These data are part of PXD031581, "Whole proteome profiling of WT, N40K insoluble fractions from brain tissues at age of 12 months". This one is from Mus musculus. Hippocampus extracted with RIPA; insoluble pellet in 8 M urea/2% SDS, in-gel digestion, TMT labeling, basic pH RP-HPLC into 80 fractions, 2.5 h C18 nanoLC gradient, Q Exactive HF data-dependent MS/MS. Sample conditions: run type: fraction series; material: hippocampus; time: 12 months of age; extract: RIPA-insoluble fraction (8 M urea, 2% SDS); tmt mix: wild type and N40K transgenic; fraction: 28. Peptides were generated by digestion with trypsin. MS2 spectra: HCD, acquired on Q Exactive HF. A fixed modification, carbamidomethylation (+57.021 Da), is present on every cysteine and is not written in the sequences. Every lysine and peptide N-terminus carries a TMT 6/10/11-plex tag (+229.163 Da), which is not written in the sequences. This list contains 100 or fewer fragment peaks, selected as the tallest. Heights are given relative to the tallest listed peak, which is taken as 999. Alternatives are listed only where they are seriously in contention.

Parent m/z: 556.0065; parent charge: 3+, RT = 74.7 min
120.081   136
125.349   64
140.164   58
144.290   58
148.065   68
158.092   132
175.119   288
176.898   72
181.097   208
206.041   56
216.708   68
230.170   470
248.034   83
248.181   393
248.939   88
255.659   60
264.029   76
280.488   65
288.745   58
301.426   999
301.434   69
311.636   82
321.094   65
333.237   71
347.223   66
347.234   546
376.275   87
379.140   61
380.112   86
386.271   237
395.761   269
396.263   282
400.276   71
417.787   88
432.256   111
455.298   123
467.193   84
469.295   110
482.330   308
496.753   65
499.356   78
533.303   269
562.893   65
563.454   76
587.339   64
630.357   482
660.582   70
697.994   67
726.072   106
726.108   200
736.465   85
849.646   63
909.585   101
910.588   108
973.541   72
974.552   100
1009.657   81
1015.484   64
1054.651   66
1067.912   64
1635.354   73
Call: RLPPPFVPTLSGR 99%
Formula: C75[13C]4H129N20[15N]O18
Theoretical neutral mass: 1664.9929 Da
Mass error: +2.9 ppm
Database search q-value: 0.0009
Protein: Serine/threonine-protein kinase N1 (Pkn1, P70268)
Protein positions: 890-902
Observed mass: 1664.998 Da
Residues the ladder does not order: L10-G12
Annotated peaks: 347.234 b4 2+; 630.357 y6; 230.170 intact tag; 482.330 b2-NH3; 175.119 y1; 533.303 y5; 395.761 b5 2+; 386.271 b1; 120.081 imm. F; 158.092 y1-NH3; 432.256 y4; 469.295 b6 2+; 499.356 b2; 973.541 y9